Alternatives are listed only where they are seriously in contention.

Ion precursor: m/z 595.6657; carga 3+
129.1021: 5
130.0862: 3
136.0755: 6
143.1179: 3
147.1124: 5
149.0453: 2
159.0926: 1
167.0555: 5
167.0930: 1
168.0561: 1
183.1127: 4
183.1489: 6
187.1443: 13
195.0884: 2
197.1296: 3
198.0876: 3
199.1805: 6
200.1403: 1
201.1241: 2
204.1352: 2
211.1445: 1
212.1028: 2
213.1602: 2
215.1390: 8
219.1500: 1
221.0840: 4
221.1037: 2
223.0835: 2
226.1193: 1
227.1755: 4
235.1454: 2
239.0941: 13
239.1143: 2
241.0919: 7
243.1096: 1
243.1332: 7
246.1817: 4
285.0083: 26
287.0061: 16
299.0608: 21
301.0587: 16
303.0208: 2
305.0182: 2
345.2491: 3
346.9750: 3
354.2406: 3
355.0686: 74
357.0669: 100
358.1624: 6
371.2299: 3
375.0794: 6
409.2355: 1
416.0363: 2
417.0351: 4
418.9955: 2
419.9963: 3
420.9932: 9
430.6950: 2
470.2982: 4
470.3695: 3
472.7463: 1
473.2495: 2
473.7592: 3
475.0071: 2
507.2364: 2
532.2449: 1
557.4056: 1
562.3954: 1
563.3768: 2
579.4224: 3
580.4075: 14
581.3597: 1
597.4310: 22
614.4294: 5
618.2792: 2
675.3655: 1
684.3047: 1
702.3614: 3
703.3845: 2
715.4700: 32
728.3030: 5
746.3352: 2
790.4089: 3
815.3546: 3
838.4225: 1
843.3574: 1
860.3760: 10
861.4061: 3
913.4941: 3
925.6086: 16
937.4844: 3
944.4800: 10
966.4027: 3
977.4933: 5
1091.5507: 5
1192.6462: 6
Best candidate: IEDLM[+15.9949]QNPITGVIVVK
Match probability: 0.99
Modified residues: oxidation on M5
Formula: C79H137N19O25S
Calculated mass: 1783.9754 Da
Precursor error: -0.1 ppm
Share of listed intensity explained: 17%
Bonds covered: 11 of 15
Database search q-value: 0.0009
Precursor neutral mass: 1783.975 Da
Residues whose order the peaks leave open: I1-E2, L4-M5, P8-I9, V12-I13
Explained peaks: 129.10 [y1-H2O], 130.09 [y1-NH3], 147.11 [y1], 215.14 [a2], 243.13 [b2], 246.18 [y2], 345.25 [y3], 358.16 [b3], 557.41 [y5], 614.43 [y6], 618.28 [b5], 715.47 [y7], 746.34 [b6], 843.36 [b7-NH3], 860.38 [b7], 925.61 [y9]

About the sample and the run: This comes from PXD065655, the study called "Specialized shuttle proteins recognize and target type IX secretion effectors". Species sampled: Flavobacterium johnsoniae. Sample conditions: strain: CJ1827 (streptomycin-resistant derivative of ATCC 17061); material: cell lysate; medium: Casitone Yeast Extract (CYE); extract: anti-GFP co-immunoprecipitation after DSSO cross-linking. Proteolytic enzyme: trypsin. Mass spectrometer: Q Exactive Plus. Fragments with a clear isotope pattern were recalculated as singly charged ions.